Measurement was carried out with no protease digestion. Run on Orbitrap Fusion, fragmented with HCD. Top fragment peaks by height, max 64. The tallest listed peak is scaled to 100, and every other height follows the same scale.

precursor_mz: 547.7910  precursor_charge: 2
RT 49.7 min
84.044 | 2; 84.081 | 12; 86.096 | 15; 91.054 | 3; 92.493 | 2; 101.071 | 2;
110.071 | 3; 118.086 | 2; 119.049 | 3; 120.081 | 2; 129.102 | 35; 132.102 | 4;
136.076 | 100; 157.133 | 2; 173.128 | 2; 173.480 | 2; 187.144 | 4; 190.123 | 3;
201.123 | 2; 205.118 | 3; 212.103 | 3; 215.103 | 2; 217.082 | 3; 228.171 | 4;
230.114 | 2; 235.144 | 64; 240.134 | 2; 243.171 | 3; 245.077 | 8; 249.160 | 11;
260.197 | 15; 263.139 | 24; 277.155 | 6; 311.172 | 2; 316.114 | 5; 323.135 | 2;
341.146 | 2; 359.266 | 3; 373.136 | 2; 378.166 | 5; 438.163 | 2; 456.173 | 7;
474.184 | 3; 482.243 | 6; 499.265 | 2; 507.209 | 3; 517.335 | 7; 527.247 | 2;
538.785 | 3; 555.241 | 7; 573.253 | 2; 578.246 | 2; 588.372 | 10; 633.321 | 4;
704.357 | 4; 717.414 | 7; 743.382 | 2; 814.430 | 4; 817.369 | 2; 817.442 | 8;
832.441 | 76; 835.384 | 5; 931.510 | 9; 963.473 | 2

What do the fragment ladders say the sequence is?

The precursor's neutral mass is 1093.567 Da, given m/z 547.7910 and charge 2+.

Reading the y ions from the C-terminus, with water plus a proton (19.018) as the start:
y1 132.102: +113.084 = L/I
y2 260.197: +128.095 = K
y3 359.266: +99.069 = V
y5 517.335: +158.069 = a gap (could be A + S, or G + T, in either order)
y6 588.372: +71.037 = A
y7 717.414: +129.042 = E
y8 832.441: +115.027 = D
y9 931.510: +99.069 = V
Whole peptide (MH+) minus the last y ion: 163.06 = Y

b ions: N-terminus first, starting mass one proton (1.007):
b2 263.139: +262.132 = a gap (could be V + Y, in either order)
b3 378.166: +115.027 = D
b4 507.209: +129.043 = E
b5 578.246: +71.037 = A
b(n) 835.384: +257.138 = a gap (could be E + K, or R + T, in either order)
b(n) 963.473: +128.089 = K
(MH+ - H2O) less the final b ion: 113.09 = L/I

These singly charged ions give only part of the sequence: YVDEA{158.069}VKL. I and L are not distinguished.

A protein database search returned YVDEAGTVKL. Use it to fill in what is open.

158.069: GT, 158.069 by calculation
Total: 1093.566 Da calculated, 1093.567 Da from the precursor.

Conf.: very high
Fragment matches:
84.04	immonium E-H2O
84.08	immonium K-NH3
86.10	immonium L/I
132.10	y1
136.08	immonium Y
173.13	internal TV-CO
201.12	internal TV
212.10	internal AGT-H2O
215.10	internal VD
217.08	internal DE-CO
228.17	internal VK
230.11	internal AGT
235.14	a2
243.17	y2-NH3
245.08	internal DE
260.20	y2
263.14	b2
316.11	internal DEA
359.27	y3
373.14	internal DEAG
378.17	b3
482.24	b9^2+
507.21	b4
517.34	y5
538.79	p-H2O^2+
578.25	b5
588.37	y6
717.41	y7
814.43	y8-H2O
817.37	b8-H2O
832.44	y8
835.38	b8
931.51	y9
963.47	b9